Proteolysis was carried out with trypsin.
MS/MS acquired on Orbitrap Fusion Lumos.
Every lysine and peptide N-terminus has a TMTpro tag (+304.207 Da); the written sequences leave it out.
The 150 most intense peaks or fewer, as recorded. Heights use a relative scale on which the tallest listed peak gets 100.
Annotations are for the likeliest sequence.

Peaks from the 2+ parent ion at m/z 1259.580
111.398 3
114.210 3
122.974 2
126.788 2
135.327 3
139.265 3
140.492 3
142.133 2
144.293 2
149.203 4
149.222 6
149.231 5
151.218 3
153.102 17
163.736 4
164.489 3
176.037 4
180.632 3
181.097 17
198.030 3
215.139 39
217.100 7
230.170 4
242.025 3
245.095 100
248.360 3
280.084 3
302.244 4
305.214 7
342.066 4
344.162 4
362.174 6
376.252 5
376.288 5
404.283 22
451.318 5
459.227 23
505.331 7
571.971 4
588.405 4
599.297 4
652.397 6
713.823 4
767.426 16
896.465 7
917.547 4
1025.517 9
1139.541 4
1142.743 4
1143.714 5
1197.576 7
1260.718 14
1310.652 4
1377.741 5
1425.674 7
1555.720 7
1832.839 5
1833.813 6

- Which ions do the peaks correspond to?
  {"215.14": "y2 +PV", "362.17": "y3 +M(+15.99)", "459.23": "y4 +P", "404.28": "b1 +V", "505.33": "b2 +T", "652.40": "b3 +F", "767.43": "b4 +D", "896.47": "b5 +E", "1025.52": "b6 +E", "344.16": "y3-H2O", "376.29": "a1", "305.21": "cleaved tag"}

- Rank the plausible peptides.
  VTFDEENGLDEYDEVPM(+15.99)PV
Match confidence: secure, 99%
Competing matches: none found

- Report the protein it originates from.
  Band 3 anion transport protein (Slc4a1, P04919), residues 911 to 929.

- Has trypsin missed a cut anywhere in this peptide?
  None.

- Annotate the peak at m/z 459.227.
  At m/z 459.227: y4, corresponding to the last 4 residues (PMPV), charge 1+.

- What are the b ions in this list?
  b1, b2, b3, b4, b5 and b6.